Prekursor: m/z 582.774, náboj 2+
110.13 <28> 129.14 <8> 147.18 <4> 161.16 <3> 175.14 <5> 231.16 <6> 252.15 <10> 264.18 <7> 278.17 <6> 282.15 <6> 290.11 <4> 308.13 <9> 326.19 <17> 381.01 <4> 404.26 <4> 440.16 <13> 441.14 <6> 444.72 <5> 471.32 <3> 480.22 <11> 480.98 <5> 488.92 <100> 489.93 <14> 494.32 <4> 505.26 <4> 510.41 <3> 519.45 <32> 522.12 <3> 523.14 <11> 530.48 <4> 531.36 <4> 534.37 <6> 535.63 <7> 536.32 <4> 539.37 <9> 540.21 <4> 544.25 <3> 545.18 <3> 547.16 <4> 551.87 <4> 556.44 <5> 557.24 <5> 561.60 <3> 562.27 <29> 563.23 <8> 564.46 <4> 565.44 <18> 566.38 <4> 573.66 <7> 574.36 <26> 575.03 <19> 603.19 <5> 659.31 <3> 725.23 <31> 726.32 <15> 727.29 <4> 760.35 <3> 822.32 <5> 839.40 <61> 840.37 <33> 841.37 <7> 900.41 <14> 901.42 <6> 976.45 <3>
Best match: STHNYGTTQR, confident
Mods: none
Elemental formula: C47H73N17O18
Monoisotopic mass: 1163.5319 Da
Cleavages seen: 8 of 9
From protein: Histone-lysine N-methyltransferase SETD5 (Setd5, Q5XJV7)
Protein's organism: Mus musculus
Specificity: one end was not made by the enzyme
Peak annotations:
imm(H)	110.13
a2+	161.16
y1+	175.14
b3-H2O+	308.13
b3+	326.19
y3+	404.26
b4+	440.16
y8++	488.92
y4+	505.26
y9++	539.37
y5-H2O+	544.25
y5+	562.27
y5+ M+1	563.23
b5+	603.19
y6+	725.23
y6+ M+1	726.32
y7-NH3+	822.32
y7+	839.40
y7+ M+1	840.37
y8+	976.45

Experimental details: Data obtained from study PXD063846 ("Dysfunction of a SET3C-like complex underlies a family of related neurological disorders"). The biological material was derived from Mus musculus. Proteolysis: trypsin. Which fragmentation method? HCD. Fragments were measured at unit resolution, so match them within 0.5 m/z.